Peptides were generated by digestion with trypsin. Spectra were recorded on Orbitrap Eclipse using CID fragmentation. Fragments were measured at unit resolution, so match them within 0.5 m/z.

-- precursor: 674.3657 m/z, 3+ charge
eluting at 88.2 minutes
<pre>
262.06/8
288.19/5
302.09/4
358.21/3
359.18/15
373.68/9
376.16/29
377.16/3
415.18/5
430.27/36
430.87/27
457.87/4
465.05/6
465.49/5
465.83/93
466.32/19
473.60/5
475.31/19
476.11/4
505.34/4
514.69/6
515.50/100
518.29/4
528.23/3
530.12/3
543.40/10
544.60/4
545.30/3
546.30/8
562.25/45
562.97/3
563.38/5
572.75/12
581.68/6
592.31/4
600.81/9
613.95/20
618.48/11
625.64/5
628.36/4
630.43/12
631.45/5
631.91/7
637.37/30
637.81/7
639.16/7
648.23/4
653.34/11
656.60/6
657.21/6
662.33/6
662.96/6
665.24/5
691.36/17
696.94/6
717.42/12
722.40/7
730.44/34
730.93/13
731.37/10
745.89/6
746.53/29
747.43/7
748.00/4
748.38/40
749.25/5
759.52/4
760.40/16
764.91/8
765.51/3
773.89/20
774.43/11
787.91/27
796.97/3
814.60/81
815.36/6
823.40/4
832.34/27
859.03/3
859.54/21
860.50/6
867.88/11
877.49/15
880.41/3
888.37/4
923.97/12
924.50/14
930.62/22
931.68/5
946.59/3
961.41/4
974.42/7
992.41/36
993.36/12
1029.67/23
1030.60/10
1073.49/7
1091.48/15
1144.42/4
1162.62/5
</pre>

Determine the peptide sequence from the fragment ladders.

The uncharged mass of the precursor at m/z 674.3657 (3+) is 2020.075 Da.

Take water plus a proton (19.018) as the start and read the y series from the C-terminus:
y? 376.16: +357.14 = an unread stretch
y? 475.31: +99.15 = V
y? 562.25: +86.94 = S
y? 691.36: +129.11 = E
y? 748.38: +57.02 = G
y? 877.49: +129.11 = E
y? 992.41: +114.92 = D
y? 1091.48: +99.07 = V
y? 1162.62: +71.14 = A
Subtracting the last y ion from MH+: 858.46 = an unread stretch

The b series goes from the N-terminus, and its starting value is a proton (1.007):
b2 505.34: +504.33 = possibly A + E, or L/I + S, or T + V, after taking off the terminal +304.21 (order not shown)
b3 618.48: +113.14 = L/I
b4 746.53: +128.05 = Q
b5 859.54: +113.01 = L/I
b6 930.62: +71.08 = A
b7 1029.67: +99.05 = V

Putting the steps together: [504.33 Da]LQLAVDEGESV[357.14 Da]. This is not a full sequence. L is written for L/I.

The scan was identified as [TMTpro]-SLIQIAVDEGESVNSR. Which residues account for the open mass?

[TMTpro]-SL weighs 504.323, for the gap of 504.33.
NSR weighs 357.176, for the gap of 357.14.
Total: 2020.076 Da calculated, 2020.075 Da from the precursor.

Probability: 99%
Assigned peaks: 515.50 -> b7^2 | 465.83 -> b6^2 | 814.60 -> b13-H2O^2 | 562.25 -> y5 | 748.38 -> y7 | 430.27 -> b5^2 or y8-H2O^2 | 992.41 -> y9 | 730.44 -> b11^2 | 637.37 -> b9^2 | 376.16 -> y3 | 746.53 -> b4 | 1029.67 -> b7 | 930.62 -> b6 | 859.54 -> b5 | 773.89 -> b12^2 | 475.31 -> y4 | 691.36 -> y6 | 359.18 -> y3-NH3 | 877.49 -> y8 | 1091.48 -> y10 | 572.75 -> y11-H2O^2 or b8^2 | 993.36 -> y9 M+1 | 923.97 -> b15^2 | 618.48 -> b3 | 1030.60 -> b7 M+1 | 546.30 -> y10^2 | 747.43 -> b4 M+1 | 860.50 -> b5 M+1 | 931.68 -> b6 M+1 | 749.25 -> y7 M+1 | 1162.62 -> y11 | 505.34 -> b2 | 545.30 -> y5-NH3 | 377.16 -> y3 M+1 | 358.21 -> y3-H2O